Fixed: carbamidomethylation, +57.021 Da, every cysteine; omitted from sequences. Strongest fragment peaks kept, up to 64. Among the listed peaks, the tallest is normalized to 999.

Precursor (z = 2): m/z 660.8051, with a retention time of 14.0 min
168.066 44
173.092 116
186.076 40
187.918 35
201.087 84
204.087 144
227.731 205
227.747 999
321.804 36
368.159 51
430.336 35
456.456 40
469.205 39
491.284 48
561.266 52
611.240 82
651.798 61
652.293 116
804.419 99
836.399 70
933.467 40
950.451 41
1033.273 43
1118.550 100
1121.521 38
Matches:
1. AENSDGQQSSAVK, probability 0.90
PTMs: none | Precursor mass error: +0.2 ppm | Backbone bonds with an ion: 3 of 12 | Precursor neutral mass: 1319.596 Da
Peaks accounted for:
a_2: 173.092
b_2: 201.087
y_5: 491.284
precursor-18(2+): 651.798
precursor-17(2+): 652.293
y_8: 804.419

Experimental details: Digestion of the proteins employed trypsin. Frag. method: HCD.